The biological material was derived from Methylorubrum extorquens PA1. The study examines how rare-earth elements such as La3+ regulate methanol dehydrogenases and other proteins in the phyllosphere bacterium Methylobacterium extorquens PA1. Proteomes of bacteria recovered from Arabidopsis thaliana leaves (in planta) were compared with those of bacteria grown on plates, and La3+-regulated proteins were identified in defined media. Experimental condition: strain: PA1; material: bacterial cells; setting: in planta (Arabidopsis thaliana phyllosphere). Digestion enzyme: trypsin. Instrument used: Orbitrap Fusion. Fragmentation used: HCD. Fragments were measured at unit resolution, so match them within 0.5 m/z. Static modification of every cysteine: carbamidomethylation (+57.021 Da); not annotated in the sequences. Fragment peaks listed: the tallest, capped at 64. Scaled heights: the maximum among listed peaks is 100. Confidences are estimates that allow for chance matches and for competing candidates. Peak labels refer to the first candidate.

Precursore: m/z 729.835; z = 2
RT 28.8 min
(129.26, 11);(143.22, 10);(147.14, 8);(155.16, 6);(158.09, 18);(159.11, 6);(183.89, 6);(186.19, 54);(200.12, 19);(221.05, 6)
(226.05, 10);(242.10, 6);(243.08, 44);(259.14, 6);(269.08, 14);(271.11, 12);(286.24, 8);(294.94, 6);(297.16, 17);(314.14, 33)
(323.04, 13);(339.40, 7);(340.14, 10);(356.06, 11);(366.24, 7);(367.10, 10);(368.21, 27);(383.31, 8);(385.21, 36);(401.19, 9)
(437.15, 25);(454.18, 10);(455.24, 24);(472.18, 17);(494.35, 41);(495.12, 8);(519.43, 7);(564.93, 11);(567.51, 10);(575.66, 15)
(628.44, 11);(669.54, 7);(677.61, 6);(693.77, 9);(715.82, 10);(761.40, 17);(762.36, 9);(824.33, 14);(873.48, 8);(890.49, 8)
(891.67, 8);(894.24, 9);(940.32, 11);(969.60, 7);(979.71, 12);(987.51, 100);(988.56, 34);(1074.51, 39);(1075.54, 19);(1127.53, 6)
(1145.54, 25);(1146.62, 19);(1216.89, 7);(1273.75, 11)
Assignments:
y1: 147.14
a2: 158.09
b2: 186.19
y2-H2O: 200.12
b3-NH3: 226.05
b3: 243.08
a4: 286.24
b4-NH3: 297.16
b4: 314.14
b5-H2O: 367.10
b5-NH3: 368.21
b5: 385.21
b6-H2O: 454.18
b6-NH3: 455.24
b6: 472.18
y9 2+: 494.35
y13-H2O 2+: 628.44
y7: 761.40
y7 13C: 762.36
y8-NH3: 873.48
y8: 890.49
y9-H2O: 969.60
y9: 987.51
y9 13C: 988.56
y10: 1074.51
y10 13C: 1075.54
y11-H2O: 1127.53
y11: 1145.54
y11 13C: 1146.62
y13: 1273.75
Ranked matches:
- NAGAASPEGEGNWAK (secure, 99%)
Calculated monoisotopic mass: 1457.6535 Da